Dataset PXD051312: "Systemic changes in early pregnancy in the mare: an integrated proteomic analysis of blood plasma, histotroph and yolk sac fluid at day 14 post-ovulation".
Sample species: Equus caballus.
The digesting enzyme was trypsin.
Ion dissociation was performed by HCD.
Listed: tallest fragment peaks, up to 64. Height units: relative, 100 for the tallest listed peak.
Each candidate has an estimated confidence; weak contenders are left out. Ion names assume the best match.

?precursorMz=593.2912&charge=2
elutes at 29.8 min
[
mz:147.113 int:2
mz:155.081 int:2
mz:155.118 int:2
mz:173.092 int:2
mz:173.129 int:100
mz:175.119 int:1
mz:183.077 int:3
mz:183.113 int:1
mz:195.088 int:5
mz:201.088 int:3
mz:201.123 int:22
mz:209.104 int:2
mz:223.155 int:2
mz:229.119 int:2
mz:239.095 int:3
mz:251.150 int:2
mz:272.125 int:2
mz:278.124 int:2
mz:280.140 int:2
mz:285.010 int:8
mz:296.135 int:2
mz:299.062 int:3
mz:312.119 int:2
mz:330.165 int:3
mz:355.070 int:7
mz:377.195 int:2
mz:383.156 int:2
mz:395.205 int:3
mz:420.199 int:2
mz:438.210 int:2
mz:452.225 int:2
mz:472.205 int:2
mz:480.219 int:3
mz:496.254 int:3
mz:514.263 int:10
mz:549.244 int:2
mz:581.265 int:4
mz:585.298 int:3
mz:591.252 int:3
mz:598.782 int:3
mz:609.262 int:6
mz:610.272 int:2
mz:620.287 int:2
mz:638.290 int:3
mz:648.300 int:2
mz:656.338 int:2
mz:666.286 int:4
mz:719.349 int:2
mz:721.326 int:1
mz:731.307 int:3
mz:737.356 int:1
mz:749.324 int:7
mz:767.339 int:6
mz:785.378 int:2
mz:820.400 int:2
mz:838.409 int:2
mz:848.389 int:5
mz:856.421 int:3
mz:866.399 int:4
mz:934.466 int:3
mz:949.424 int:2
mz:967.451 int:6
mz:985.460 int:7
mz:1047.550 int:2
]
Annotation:
y5: 514.263
y6 +A: 585.298
y7 +A: 656.338
y8 +E: 785.378
y9 +A: 856.421
y10 +E: 985.460
b2 +TV: 201.123
b3 +E: 330.165
b9: 866.399
b10 +T: 967.451
y5-H2O: 496.254
y9-H2O: 838.409
b2-H2O: 183.113
b9-H2O: 848.389
a2: 173.129
int EA-CO: 173.092
int EA-H2O: 183.077
int HG: 195.088
int EA: 201.088
int AH: 209.104
int VE: 229.119
int AEA: 272.125
int HGT-H2O: 278.124
int AAH: 280.140
int HGT: 296.135
int HGTV: 395.205
Best match: TVEAEAAHGTVT
Assignment confidence: 0.99
Mods: none
Calculated mass: 1184.5673 Da
Matched intensity: 65%
Bonds covered: 8 of 11
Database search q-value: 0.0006
Protein match: isocitrate dehydrogenase (NADP(+)) (IDH1, A0A9L0TM63)
Residues: 529-540
Cleavage: one end was not made by the enzyme
Stretches of unproven order: T1-V2, H8-G9, V11-T12